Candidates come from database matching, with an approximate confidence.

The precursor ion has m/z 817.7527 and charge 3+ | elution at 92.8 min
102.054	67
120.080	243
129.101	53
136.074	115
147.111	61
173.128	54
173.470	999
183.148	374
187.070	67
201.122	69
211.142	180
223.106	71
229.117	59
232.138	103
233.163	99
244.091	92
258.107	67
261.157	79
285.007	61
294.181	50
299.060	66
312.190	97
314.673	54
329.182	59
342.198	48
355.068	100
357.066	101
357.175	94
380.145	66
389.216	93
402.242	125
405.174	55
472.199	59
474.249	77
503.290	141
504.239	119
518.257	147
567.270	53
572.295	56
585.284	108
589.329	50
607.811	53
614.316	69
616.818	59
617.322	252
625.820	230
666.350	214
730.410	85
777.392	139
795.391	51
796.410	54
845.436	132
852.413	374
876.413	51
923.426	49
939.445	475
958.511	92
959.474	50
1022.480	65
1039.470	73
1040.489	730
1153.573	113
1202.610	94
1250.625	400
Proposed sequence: IFQEVIDLGGEPITSGEYTGLGR (0.50); else IFQEVIDLGGEPITSGEYTGIGR (0.50)
Leucine and isoleucine cannot be told apart here.
Assigned peaks for the first candidate: 232.138 = y2+ | 402.242 = y4+ | 503.290 = y5+ | 666.350 = y6+ | 795.391 = y7+ | 852.413 = y8+ | 939.445 = y9+ | 1040.489 = y10+ | 1153.573 = y11+ | 1250.625 = y12+ | 625.820 = y12++ | 261.157 = b2+ | 389.216 = b3+ | 518.257 = b4+ | 617.322 = b5+ | 730.410 = b6+ | 845.436 = b7+ | 958.511 = b8+ | 1022.480 = y10-H2O+ | 233.163 = a2+ | 589.329 = a5+ | 183.148 = int(PI-CO) | 187.070 = int(GE) | 201.122 = int(EV-CO) | 211.142 = int(PI) | 229.117 = int(EV) | 244.091 = int(GGE) | 258.107 = int(QE) | 294.181 = int(PIT-H2O) | 312.190 = int(PIT) | 342.198 = int(EVI) | 357.175 = int(QEV) | 405.174 = int(FQE) | 504.239 = int(FQEV) | 585.284 = int(PITSGE) | 102.054 = Imm-E | 120.080 = Imm-F | 136.074 = Imm-Y

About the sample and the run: The analysed material came from Labeo rohita. Sample conditions: material: intestine tissue; treatment: vehicle (PBS injection); time: 48 hours post infection. Digestion was done with trypsin. Acquisition details: instrument Orbitrap Fusion, fragmentation HCD.